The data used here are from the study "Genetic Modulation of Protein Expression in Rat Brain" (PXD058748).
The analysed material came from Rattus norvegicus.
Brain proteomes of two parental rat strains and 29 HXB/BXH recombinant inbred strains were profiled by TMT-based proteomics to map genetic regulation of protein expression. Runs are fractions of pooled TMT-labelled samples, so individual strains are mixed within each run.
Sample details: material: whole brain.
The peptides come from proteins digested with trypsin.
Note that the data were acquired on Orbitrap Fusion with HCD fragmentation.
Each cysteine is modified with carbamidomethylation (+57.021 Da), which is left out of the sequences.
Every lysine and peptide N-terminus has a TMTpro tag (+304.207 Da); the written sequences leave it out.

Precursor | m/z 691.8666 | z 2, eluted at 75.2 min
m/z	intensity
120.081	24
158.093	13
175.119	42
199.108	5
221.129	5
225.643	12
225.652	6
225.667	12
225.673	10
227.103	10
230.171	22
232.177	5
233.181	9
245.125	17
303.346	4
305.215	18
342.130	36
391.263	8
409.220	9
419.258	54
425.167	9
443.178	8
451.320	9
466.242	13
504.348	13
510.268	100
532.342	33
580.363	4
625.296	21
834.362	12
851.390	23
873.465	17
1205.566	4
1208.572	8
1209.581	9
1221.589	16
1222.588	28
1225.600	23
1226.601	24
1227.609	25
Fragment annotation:
ion	m/z
y1	175.119
y3	409.220
y4	510.268
y5	625.296
y7	851.390
b1	419.258
b2	532.342
b5	873.465
y1-NH3	158.093
y2-NH3	245.125
y7-NH3	834.362
a1	391.263
a2	504.348
int. PE-CO	199.108
int. PE	227.103
int. PED	342.130
int. PEDT	443.178
immonium F	120.081
tag ion	305.215
Interpretation: NLPEDTFSR
Est. probability: 99%
Chemical formula: C54[13C]7H96N14[15N]2O20
Theoretical neutral mass: 1381.7162 Da
Precursor error: +1.7 ppm
Share of listed intensity explained: 64%
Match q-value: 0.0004
Order not fixed by the main ion series: P3-E4, F7-S8